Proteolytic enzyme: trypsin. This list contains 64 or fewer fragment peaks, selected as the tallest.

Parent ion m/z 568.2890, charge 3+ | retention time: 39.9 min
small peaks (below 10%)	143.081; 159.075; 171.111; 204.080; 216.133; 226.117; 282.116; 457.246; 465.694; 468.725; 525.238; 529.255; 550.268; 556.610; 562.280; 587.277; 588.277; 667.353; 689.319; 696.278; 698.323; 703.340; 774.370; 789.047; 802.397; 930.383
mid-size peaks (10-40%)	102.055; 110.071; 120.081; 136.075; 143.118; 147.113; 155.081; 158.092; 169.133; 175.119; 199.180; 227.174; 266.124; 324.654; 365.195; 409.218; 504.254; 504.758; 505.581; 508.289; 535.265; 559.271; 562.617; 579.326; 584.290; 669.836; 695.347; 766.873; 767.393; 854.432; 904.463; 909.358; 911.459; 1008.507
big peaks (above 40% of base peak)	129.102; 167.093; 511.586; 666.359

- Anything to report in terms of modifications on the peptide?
  Yes, the peptide has carbamidomethylation on H3.

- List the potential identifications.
  VAH[Carbamidomethyl]SDKPGSTSAVSFR, good, 85%

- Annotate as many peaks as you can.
  511.586 is y14+++, 666.359 is y6, 175.119 is y1, 535.265 is y15+++, 767.393 is y7, 508.289 is y4, 1008.507 is y10, 579.326 is y5, 911.459 is y9, 504.758 is y10++, 409.218 is y3, 365.195 is b3, 143.118 is a2, 110.071 is imm H, 562.617 is precursor-NH3+++, 854.432 is y8, 669.836 is y13++, 766.873 is y14++, 695.347 is b6, 120.081 is imm F, 158.092 is y1-NH3, 562.280 is precursor-H2O+++, 171.111 is b2, 667.353 is a6, 525.238 is int(H[Carbamidomethyl]SDK), 802.397 is y15++, 468.725 is b9++